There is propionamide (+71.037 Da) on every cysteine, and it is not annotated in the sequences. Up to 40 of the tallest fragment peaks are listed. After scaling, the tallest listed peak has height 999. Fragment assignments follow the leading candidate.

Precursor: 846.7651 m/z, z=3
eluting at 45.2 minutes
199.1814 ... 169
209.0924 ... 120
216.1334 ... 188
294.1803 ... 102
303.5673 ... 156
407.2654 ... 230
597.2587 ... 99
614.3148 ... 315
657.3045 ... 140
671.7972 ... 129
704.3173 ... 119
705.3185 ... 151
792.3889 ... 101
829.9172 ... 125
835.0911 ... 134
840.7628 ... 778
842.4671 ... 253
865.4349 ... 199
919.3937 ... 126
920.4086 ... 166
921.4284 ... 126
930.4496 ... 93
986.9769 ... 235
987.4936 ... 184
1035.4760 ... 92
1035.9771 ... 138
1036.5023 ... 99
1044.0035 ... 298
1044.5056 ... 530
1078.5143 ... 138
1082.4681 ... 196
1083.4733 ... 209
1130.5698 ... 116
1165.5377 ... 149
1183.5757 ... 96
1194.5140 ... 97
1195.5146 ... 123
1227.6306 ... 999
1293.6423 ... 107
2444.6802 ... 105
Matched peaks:
842.4671  y7+
1130.5698  y11+
1227.6306  y12+ +P
614.3148  y12++
829.9172  y16++
865.4349  y17++ +A
986.9769  y19++ +NE
1044.0035  y20++ +N
1183.5757  b11+
921.4284  y18-NH3++
1035.4760  y20-NH3++
209.0924  b2-NH3+
792.3889  b7-NH3+
1078.5143  b10-H2O+
1165.5377  b11-H2O+
1293.6423  b12-H2O+
840.7628  precursor-H2O+++
216.1334  int. SK
1035.9771  y20-NH3++ isotope
1044.5056  y20++ isotope
Candidate: QPLINNEASESKPGSGSPLSLQER (probable)
Monoisotopic mass: 2537.2722 Da
Precursor error: +0.5 ppm
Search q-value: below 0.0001
Measured neutral mass: 2537.273 Da

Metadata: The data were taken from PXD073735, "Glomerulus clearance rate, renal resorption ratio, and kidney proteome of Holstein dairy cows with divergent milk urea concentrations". The sample derives from Bos taurus. Recorded for this sample: strain: German Holstein; material: kidney cortex and medulla; medium: total mixed ration, 15% crude protein. The enzyme used for digestion was trypsin. The instrument in this experiment was Q Exactive HF.